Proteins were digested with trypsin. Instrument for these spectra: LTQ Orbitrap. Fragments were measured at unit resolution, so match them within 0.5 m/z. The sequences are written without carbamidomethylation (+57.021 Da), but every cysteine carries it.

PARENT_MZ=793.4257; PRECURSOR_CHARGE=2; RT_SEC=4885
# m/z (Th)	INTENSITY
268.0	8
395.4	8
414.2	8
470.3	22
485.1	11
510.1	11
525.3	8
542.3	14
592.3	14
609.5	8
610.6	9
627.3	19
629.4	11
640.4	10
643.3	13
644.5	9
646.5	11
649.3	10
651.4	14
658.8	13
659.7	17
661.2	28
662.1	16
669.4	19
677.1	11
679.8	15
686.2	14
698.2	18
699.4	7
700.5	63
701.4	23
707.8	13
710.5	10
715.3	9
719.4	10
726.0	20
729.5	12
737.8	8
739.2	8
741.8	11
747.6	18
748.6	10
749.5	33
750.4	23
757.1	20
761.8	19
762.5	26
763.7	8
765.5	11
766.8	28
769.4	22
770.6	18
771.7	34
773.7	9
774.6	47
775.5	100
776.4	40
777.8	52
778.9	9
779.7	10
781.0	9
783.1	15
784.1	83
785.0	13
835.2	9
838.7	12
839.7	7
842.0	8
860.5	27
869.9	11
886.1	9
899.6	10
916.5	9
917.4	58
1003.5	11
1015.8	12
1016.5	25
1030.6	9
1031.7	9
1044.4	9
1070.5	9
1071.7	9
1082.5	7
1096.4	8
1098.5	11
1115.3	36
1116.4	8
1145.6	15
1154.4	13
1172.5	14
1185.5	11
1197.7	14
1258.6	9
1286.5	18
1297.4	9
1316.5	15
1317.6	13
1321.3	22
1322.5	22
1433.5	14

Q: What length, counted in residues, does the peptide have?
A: The peptide is 15 residues long.

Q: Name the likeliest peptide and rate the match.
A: LTLLEVGCGTGANFK(+6)
Probability correct: 0.99

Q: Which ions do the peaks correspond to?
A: y3 414.2, y5-NH3 525.3, y5 542.3, y6 643.3, b6-H2O 651.4, b6 669.4, y7 700.5, y7 M+1 701.4, precursor-H2O 2+ 784.1, y8 860.5, y9 917.4, y10 1016.5, b10 1044.4, y11 1145.6, b12 1172.5, y12 1258.6, b13 1286.5

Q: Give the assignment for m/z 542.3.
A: Peak at m/z 542.3, assigned y5: the last 5 residues (GANFK), charge 1+.

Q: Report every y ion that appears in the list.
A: y3, y5, y6, y7, y8, y9, y10, y11 and y12.